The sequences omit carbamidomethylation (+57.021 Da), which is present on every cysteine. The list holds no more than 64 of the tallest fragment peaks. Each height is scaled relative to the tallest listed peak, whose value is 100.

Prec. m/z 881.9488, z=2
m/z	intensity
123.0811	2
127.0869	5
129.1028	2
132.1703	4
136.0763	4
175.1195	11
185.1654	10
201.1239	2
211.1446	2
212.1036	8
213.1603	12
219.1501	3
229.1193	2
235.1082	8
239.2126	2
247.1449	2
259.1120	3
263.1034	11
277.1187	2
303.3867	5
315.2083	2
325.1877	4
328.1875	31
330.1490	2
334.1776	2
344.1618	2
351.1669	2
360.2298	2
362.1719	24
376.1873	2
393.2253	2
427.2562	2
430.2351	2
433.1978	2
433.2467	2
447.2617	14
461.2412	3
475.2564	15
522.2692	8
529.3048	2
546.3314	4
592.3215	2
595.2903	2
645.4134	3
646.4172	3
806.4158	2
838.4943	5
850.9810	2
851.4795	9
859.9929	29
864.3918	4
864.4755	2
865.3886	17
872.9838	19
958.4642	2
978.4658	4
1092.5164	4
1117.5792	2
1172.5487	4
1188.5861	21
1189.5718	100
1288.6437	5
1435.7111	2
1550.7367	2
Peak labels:
175.1195 y1
393.2253 y3
522.2692 y4
865.3886 y7
433.1978 y7++
978.4658 y8
1092.5164 y9
1189.5718 y10
595.2903 y10++
1288.6437 y11
1435.7111 y12
1550.7367 y13
213.1603 b2
328.1875 b3
475.2564 b4
1172.5487 y10-NH3
185.1654 a2
447.2617 a4
211.1446 internal-LP
212.1036 internal-PN
219.1501 internal-FV-CO
235.1082 internal-DF-CO
247.1449 internal-FV
263.1034 internal-DF
325.1877 internal-PNL
362.1719 internal-VDF
461.2412 internal-VDFV
Ranking:
#1 LVDFVPNLPMN[Deamidated]EAFR | fairly confident
Calculated mass: 1761.8760 Da | Precursor error: +4.0 ppm | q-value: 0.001 | Precursor neutral mass: 1761.883 Da

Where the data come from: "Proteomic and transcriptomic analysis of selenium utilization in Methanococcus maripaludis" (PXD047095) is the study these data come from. Species sampled: Methanococcus maripaludis. Cell pellets lysed in urea/thiourea, reduced with DTT, alkylated with iodoacetamide, trypsin digested, ZipTip C18 desalted; nanoLC on Acclaim PepMap C18 with label-free DDA on a Q Exactive HF via NanoMate. The sample: strain: JJ (DSM 2067); genome: CP026606; material: cells; medium: McSe medium. Digestion of the proteins employed trypsin. The fragments were produced by HCD.